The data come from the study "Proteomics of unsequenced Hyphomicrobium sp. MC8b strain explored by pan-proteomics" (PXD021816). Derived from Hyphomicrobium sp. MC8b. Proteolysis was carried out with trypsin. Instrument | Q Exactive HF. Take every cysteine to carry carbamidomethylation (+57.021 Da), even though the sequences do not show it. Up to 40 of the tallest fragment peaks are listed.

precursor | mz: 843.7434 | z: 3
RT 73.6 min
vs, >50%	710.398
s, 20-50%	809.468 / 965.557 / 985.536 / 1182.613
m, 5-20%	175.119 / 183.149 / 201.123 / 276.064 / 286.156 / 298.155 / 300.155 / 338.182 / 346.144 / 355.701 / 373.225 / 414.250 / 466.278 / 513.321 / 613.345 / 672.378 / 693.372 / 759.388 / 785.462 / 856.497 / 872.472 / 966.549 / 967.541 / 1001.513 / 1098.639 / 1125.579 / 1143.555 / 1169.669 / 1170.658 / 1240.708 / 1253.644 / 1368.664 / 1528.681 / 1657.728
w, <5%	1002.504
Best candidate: KWVVMDIECDAGCGVVPFKYR, probability 99%
Modifications: only the fixed ones | Molecular formula: C113H173N29O31S3 | Theoretical neutral mass: 2528.2014 Da | Precursor error: +2.7 ppm | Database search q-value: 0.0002 | Neutral mass: 2528.208 Da
Matched peaks: 175.119 (y1); 276.064 (int(CD)); 286.156 (int(WV)); 298.155 (b2-NH3); 338.182 (y2); 346.144 (int(VMD)); 355.701 (y5++); 373.225 (int(PFK)); 414.250 (b3); 466.278 (y3); 513.321 (b4); 613.345 (y4); 693.372 (y5-NH3); 710.398 (y5); 759.388 (b6); 809.468 (y6); 872.472 (b7); 965.557 (y8); 1001.513 (b8); 1125.579 (y9); 1182.613 (y10); 1253.644 (y11); 1368.664 (y12); 1657.728 (y14)